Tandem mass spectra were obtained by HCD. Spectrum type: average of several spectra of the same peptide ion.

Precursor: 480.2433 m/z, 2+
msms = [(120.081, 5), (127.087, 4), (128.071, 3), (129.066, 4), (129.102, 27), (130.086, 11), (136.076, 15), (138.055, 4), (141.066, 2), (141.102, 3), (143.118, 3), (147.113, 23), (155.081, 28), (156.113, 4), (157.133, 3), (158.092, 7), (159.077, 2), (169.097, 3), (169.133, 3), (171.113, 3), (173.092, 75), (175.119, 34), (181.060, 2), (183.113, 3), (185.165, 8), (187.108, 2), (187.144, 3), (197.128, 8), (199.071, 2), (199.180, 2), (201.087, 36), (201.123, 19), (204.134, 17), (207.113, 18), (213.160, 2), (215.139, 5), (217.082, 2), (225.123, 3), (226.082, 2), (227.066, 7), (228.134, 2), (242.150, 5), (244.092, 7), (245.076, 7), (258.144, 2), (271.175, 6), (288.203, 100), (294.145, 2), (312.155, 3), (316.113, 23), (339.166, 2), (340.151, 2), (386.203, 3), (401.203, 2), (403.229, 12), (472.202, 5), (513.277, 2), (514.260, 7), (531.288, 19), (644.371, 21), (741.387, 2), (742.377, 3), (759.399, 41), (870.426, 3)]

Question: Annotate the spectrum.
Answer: y(1) +R 175.119, y(2) +I 288.203, y(3) +D 403.229, y(4) +Q 531.288, y(5) +L 644.371, y(6) +D 759.399, b(2) +AE 201.087, b(3) +D 316.113, y(1)-NH3 158.092, y(2)-NH3 271.175, y(3)-NH3 386.203, y(4)-H2O 513.277, y(4)-NH3 514.260, y(6)-H2O 741.387, y(6)-NH3 742.377, y(7)-H2O 870.426, a(2) 173.092, internal-ED-CO 217.082, internal-ED-H2O 227.066, internal-LQ 242.150, internal-QD 244.092, internal-ED 245.076, internal-DLQD 472.202

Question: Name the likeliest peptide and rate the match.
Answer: AEDLQDIR [0.99]